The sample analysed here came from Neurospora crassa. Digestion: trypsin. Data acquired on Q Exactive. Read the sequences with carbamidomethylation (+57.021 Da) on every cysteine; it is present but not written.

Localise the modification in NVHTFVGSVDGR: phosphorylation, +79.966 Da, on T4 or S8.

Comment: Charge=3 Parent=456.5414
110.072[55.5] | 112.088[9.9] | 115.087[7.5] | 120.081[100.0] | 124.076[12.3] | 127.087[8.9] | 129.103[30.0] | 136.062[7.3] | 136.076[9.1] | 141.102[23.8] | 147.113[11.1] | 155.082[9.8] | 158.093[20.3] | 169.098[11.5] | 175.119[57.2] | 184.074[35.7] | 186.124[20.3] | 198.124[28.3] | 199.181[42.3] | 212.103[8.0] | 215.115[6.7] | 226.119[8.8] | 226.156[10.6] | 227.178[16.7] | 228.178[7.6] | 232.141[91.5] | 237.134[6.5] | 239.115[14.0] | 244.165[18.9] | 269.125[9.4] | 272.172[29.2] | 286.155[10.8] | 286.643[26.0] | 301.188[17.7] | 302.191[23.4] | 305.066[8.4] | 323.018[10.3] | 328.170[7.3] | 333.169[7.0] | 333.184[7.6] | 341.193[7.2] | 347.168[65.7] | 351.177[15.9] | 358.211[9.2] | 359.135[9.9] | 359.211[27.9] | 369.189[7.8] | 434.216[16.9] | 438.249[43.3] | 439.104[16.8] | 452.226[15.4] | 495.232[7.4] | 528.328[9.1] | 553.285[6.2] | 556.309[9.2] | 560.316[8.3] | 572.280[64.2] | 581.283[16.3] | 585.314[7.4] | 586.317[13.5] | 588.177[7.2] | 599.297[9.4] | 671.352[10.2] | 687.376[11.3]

The observation of b4 at 452.226 and b5 at 599.297 is consistent with S8 and inconsistent with T4. The modification is located at S8, i.e. NVHTFVGS[Phospho]VDGR.

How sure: secure
Ion assignments: 120.081 (immonium F), 232.141 (y2), 347.168 (y3), 572.280 (y6-H3PO4), 175.119 (y1), 110.072 (immonium H), 286.643 (y6-H3PO4++), 186.124 (a2), 158.093 (y1-NH3), 434.216 (b4-H2O), 581.283 (b5-H2O), 351.177 (b3), 452.226 (b4), 239.115 (internal-HT), 671.352 (y7-H3PO4), 112.088 (immonium R-NH3), 599.297 (b5), 369.189 (b7-H2O++), 333.169 (b3-H2O), 215.115 (y2-NH3), 237.134 (internal-VH)